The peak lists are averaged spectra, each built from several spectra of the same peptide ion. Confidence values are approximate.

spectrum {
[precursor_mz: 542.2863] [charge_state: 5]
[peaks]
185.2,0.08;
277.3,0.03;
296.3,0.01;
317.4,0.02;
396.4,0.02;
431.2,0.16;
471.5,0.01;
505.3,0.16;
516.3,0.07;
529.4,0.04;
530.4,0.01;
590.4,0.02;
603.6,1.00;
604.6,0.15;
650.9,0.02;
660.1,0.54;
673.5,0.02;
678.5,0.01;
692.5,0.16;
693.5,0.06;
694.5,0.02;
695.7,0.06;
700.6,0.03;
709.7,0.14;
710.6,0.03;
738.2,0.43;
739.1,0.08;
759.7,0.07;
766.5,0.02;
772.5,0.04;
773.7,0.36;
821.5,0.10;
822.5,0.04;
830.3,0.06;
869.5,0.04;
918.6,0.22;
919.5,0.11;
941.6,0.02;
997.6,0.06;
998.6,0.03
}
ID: RLVAYHEAGHALVGALMPEYDPVAK - confident, 99%
Mods: none
Elemental formula: C123H191N33O34S
Calculated mass: 2706.3952 Da
Bond coverage: 14 of 24
Residues whose order the peaks leave open: R1-V3, A4-E7, A8-G9, H10-A11, D21-P22, V23-K25
Ion assignments: 603.6 [b11++]; 660.1 [b12++]; 738.2 [b14++]; 773.7 [b15++]; 918.6 [y8+]; 692.5 [y6+]; 709.7 [b13++]; 919.5 [y8+ iso1]; 821.5 [y7+]; 185.2 [b3++]; 997.6 [b9+]; 830.3 [b16++]; 693.5 [y6+ iso1]; 695.7 [y13++]; 822.5 [y7+ iso1]; 869.5 [b7+]; 529.4 [y5+]; 998.6 [b9+ iso1]; 700.6 [b13-H2O++]; 317.4 [y3+]; 530.4 [y5+ iso1]

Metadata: Sample from Zea mays. The technique used to fragment the peptides was HCD. Fragment tolerance: 0.5 m/z.